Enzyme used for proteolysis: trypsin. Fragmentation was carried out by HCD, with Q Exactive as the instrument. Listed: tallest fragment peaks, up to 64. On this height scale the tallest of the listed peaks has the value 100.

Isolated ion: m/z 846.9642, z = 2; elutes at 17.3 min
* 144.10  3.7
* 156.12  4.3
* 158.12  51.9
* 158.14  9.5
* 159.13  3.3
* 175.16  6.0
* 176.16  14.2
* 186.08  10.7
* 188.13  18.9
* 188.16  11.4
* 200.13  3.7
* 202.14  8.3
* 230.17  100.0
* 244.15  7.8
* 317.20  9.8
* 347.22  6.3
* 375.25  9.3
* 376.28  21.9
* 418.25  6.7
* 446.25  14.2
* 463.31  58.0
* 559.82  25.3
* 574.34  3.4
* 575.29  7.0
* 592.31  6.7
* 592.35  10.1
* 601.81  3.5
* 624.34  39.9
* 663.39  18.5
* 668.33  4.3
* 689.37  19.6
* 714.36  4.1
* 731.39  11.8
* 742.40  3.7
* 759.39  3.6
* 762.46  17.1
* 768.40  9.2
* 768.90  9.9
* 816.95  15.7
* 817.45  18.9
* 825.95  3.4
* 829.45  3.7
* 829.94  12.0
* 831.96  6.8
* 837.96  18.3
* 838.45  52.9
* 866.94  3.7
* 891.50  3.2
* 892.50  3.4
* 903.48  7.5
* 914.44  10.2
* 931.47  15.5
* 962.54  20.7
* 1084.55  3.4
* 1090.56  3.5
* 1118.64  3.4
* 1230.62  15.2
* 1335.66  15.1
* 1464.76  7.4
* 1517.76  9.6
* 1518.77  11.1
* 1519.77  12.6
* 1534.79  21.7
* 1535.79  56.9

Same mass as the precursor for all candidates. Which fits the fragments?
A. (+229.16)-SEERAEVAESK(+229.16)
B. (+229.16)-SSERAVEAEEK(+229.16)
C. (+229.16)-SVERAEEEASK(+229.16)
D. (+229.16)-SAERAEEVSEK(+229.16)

Answer: A
How many b and y ions match? 16 for A, 3 for B, 5 for C and 3 for D.

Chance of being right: 0.99
Peak identities:
230.17,whole tag
463.31,y2
838.45,parent-NH3 2+
624.34,y9 2+
559.82,y8 2+
376.28,y1
962.54,y7
663.39,y4
837.96,parent-H2O 2+
762.46,y5
931.47,b6
1230.62,b9
446.25,b2
731.39,b4
914.44,b6-NH3
592.35,y3
317.20,b1
903.48,a6
575.29,b3
418.25,a2
714.36,b4-NH3
1118.64,y8
574.34,y3-H2O
1084.55,b8-NH3
892.50,y6 isotope
891.50,y6